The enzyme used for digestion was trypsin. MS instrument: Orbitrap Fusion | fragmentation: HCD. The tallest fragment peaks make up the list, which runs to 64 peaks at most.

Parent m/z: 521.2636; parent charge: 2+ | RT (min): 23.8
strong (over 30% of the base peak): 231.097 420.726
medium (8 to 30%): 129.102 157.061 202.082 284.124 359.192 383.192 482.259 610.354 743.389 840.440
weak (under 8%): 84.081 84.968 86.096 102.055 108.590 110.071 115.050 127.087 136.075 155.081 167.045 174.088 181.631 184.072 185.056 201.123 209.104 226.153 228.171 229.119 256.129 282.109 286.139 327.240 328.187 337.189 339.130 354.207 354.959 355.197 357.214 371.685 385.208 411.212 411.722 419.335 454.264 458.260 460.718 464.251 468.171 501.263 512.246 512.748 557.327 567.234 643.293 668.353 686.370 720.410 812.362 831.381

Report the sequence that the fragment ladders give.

The precursor appears at m/z 521.2636 with charge 2+; its neutral mass is 1040.513 Da.

y series read C-terminus first; origin at water plus a proton (19.018):
y2 231.097: +212.079 = a gap, perhaps D + P
y3 359.192: +128.095 = K
y4 458.260: +99.068 = V
y5 557.327: +99.067 = V
y6 686.370: +129.043 = E
y7 743.389: +57.019 = G
y8 840.440: +97.051 = P
From the end of the y ladder to the whole peptide (MH+): 201.08 = a gap, perhaps N + S

Reading, N- to C-terminus: <201.08>PGEVVK<212.079> (unresolved stretches are given as masses).

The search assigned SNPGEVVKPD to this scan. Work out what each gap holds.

SN accounts for the 201.08 gap (calc. 201.075).
PD accounts for the 212.079 gap (calc. 212.080).
Total: 1040.514 Da calculated, 1040.513 Da from the precursor.

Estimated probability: 98%
Ion assignments: 84.081 is imm K-17; 102.055 is imm E; 127.087 is PG-28 internal; 155.081 is PG internal; 174.088 is a2; 184.072 is b2-18; 185.056 is b2-17; 201.123 is EV-28 internal; 202.082 is b2; 226.153 is KP internal; 228.171 is VK internal; 229.119 is EV internal; 231.097 is y2; 282.109 is b3-17; 284.124 is PGE internal; 286.139 is GEV internal; 327.240 is VVK internal; 328.187 is EVV internal; 339.130 is b4-17; 359.192 is y3; 383.192 is PGEV internal; 385.208 is GEVV internal; 411.722 is y8-18^2; 420.726 is y8^2; 458.260 is y4; 468.171 is b5-17; 482.259 is PGEVV internal; 512.748 is prec-17^2; 557.327 is y5; 567.234 is b6-17; 610.354 is PGEVVK internal; 668.353 is y6-18; 686.370 is y6; 743.389 is y7; 840.440 is y8